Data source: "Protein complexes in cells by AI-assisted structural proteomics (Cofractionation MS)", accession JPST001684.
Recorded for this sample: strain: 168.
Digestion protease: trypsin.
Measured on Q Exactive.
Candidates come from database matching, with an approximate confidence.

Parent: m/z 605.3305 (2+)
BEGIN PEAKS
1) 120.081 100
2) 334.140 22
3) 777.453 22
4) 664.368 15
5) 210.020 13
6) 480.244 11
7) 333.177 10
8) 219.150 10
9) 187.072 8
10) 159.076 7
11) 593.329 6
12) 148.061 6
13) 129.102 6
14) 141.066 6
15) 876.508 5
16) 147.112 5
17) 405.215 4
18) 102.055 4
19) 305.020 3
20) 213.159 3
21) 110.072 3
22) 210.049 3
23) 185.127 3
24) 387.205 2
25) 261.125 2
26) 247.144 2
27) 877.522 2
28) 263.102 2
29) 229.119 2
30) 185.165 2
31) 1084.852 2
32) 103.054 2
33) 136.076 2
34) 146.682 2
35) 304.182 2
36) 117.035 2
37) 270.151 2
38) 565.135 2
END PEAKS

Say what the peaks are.
Imm-E at 102.055, Imm-F at 120.081, y1-H2O at 129.102, y1 at 147.112, a2 at 159.076, IA internal at 185.127, VI-CO internal at 185.165, b2 at 187.072, VI internal at 213.159, FV-CO internal at 219.150, FV internal at 247.144, DF internal at 263.102, y3 at 333.177, b3 at 334.140, y4 at 480.244, y5 at 593.329, y6 at 664.368, y7 at 777.453, y8 at 876.508

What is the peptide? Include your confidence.
ADFVIALFGEK
Confidence in the match: very high, 99%

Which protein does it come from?
Uncharacterized protein YtoQ (ytoQ, O34305), residues 78 to 88.

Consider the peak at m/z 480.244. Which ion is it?
Peak m/z 480.244 -> y4: the last 4 residues (FGEK), charge 1+.

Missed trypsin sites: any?
None present.

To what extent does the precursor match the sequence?
The calculated m/z is 605.3293, so the error is +1.9 ppm.